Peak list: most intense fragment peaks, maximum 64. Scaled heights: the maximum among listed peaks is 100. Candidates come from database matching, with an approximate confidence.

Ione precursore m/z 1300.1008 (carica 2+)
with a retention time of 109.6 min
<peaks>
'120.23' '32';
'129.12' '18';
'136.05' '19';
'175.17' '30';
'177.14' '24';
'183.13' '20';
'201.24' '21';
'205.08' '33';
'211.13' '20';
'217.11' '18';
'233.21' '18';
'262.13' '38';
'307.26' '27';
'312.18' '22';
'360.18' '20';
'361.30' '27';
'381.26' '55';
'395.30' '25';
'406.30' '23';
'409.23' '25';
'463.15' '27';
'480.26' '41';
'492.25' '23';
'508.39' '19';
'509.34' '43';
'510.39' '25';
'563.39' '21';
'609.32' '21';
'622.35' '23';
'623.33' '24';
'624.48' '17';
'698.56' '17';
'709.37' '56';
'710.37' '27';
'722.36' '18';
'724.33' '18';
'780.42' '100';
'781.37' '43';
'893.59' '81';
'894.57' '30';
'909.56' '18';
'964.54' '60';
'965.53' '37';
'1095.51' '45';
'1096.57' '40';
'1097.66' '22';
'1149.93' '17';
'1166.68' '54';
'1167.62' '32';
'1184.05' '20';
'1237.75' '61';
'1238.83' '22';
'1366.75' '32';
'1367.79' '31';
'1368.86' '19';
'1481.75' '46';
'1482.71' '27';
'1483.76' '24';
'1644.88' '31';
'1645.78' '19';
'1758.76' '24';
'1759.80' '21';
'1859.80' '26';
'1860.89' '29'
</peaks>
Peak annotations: Imm-F 120.23, Imm-Y 136.05, y1 175.17, a2 177.14, b2 205.08, b3 262.13, a4 381.26, y3 395.30, b4 409.23, a5 480.26, y4-NH3 492.25, b5 508.39, y4 509.34, b6 609.32, y5 622.35, y6 709.37, y6 isotope 710.37, b7-H2O 722.36, y7 780.42, y7 isotope 781.37, y8 893.59, y8 isotope 894.57, y9 964.54, y9 isotope 965.53, y10 1095.51, y10 isotope 1096.57, y11 1166.68, y11 isotope 1167.62, y12 1237.75, y12 isotope 1238.83, y13 1366.75, y13 isotope 1367.79, y14 1481.75, y14 isotope 1482.71, y15 1644.88, y15 isotope 1645.78, y16 1758.76, y16 isotope 1759.80, y17 1859.80, y17 isotope 1860.89
Peptide call: GFGFVTMTNYDEAAMAIASLNGYR
Est. probability: 99%
Competing matches: none
Modifications: none
Formula: C115H171N29O36S2
Mass error: -0.5 ppm
Matched intensity: 74%
Neutral mass: 2598.187 Da
Order not fixed by the main ion series: G1-F2, G22-Y23

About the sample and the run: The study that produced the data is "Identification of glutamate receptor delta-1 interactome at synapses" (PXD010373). Species sampled: Mus musculus. Recorded for this sample: strain: Swiss; material: brain synaptic membrane fraction; time: postnatal day 15; extract: immunoprecipitation, on-bead tryptic digest. Digestion: trypsin. The spectra come from Orbitrap Fusion Lumos, and fragmentation was by HCD. Fragment masses are of low resolution, good to about 0.5 m/z.